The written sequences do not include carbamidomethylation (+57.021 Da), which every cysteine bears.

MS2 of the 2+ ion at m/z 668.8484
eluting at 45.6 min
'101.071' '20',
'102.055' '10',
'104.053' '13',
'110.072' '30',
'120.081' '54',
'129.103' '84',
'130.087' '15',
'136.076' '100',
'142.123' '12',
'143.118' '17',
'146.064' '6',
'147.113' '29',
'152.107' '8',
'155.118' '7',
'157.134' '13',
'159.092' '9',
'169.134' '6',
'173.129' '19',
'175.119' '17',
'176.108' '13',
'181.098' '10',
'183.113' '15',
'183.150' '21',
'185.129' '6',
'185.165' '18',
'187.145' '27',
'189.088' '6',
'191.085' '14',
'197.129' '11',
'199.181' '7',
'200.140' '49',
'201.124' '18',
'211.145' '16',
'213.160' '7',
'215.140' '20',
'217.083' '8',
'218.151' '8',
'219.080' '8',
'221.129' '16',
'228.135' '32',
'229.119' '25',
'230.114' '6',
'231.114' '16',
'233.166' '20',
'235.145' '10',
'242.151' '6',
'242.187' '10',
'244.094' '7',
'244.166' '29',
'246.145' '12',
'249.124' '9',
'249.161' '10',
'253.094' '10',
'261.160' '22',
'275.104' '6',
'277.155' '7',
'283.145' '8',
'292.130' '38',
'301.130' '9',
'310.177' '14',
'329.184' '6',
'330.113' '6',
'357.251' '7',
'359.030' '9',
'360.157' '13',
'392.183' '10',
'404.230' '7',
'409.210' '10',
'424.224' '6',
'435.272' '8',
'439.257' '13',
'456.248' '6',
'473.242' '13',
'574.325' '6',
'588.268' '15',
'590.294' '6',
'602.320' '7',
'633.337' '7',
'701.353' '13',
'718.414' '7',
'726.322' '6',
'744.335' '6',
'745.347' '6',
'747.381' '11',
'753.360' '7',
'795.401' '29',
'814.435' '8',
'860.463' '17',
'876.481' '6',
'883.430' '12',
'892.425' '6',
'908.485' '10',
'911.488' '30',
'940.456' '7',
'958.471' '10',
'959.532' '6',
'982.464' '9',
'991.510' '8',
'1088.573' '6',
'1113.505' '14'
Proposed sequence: FTEVLNTQWAK [high, 99%]
Modified residues: none
Chemical formula: C62H93N15O18
Monoisotopic mass: 1335.6823 Da
Error: -0.0 ppm
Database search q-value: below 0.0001
Ions assigned:
101.07	imm(Q)
102.06	imm(E)
120.08	imm(F)
129.10	y1-H2O
130.09	y1-NH3
147.11	y1
159.09	imm(W)
200.14	y2-H2O
201.12	y2-NH3
218.15	y2
221.13	a2
231.11	b2-H2O
249.12	b2
360.16	b3-H2O
404.23	y3
633.34	y5
747.38	y6
860.46	y7
959.53	y8
1088.57	y9

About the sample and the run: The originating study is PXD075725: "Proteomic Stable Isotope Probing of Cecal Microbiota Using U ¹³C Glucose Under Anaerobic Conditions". Sample conditions: organism: mouse cecal microbiota; treatment: 100% U-13C glucose labelling; medium: deoxygenated M9 medium with 0.3 g/L sodium thioglycolate; setting: anaerobic incubation. Proteins were subjected to digestion with trypsin. Fragmentation: HCD; instrument: Orbitrap Fusion Lumos.